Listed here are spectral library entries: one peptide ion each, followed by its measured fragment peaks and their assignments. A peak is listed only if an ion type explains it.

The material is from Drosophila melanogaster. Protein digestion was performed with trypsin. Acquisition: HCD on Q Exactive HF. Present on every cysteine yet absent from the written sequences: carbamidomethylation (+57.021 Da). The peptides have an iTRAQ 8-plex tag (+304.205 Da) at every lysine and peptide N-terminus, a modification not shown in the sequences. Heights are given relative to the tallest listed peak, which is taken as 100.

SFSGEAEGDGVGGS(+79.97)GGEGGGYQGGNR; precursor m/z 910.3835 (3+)
- 102.054 | 55 imm(E)
- 136.074 | 40 imm(Y)
- 158.091 | 20 y1-NH3
- 175.117 | 62 y1
- 230.075 | 18 internal GDG
- 289.158 | 20 y2
- 305.206 | 29 intact tag
- 346.178 | 28 y3
- 392.237 | 57 b1
- 403.200 | 96 y4
- 531.257 | 37 y5
- 539.306 | 29 b2
- 626.335 | 24 b3
- 683.356 | 20 b4
- 751.337 | 26 y7
- 808.360 | 32 y8
- 812.398 | 93 b5
- 865.380 | 100 y9
- 883.428 | 41 b6
- 994.421 | 30 y10
- 1012.483 | 36 b7
- 1051.445 | 20 y11
- 1241.543 | 47 b10
- 1291.521 | 52 y15-H3PO4
Chance of being right: 0.99